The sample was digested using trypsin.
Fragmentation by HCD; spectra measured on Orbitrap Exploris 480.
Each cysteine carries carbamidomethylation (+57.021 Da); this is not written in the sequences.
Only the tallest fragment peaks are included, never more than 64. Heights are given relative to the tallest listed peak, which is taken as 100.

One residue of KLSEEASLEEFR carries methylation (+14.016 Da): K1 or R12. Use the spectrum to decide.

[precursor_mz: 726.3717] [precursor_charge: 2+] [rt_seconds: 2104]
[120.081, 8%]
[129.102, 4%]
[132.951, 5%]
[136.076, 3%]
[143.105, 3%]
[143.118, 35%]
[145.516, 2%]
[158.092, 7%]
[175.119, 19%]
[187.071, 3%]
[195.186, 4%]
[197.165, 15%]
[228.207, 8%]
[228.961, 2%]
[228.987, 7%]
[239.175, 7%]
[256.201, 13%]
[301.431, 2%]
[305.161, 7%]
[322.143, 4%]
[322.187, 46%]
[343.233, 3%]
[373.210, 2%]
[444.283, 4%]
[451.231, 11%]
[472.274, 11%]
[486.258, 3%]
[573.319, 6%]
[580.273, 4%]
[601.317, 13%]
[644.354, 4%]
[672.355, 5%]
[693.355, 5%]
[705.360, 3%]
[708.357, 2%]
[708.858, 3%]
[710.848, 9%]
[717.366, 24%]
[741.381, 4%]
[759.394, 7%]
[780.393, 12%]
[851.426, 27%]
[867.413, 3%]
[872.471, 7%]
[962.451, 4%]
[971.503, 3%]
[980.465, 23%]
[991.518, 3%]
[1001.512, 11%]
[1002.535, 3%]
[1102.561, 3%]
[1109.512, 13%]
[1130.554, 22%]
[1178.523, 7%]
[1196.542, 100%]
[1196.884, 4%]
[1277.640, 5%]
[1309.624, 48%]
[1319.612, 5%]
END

Site assignment: K1 (K(me)LSEEASLEEFR). y_2 at 322.187, y_10 at 1196.542 and y_11 at 1309.624 will fit K1 but will not fit R12.

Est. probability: 90%
Ion assignments: 120.08 (Imm-F), 158.09 (y_1-NH3), 175.12 (y_1), 228.21 (a_2), 239.18 (b_2-NH3), 256.20 (b_2), 305.16 (y_2-NH3), 322.19 (y_2), 343.23 (b_3), 444.28 (a_4), 451.23 (y_3), 472.27 (b_4), 573.32 (a_5), 580.27 (y_4), 601.32 (b_5), 672.36 (b_6), 693.36 (y_5), 717.37 (parent-H2O²⁺), 741.38 (b_7-H2O), 759.39 (b_7), 780.39 (y_6), 851.43 (y_7), 872.47 (b_8), 962.45 (y_8-H2O), 980.47 (y_8), 1001.51 (b_9), 1102.56 (a_10), 1109.51 (y_9), 1130.55 (b_10), 1178.52 (y_10-H2O), 1196.54 (y_10), 1309.62 (y_11)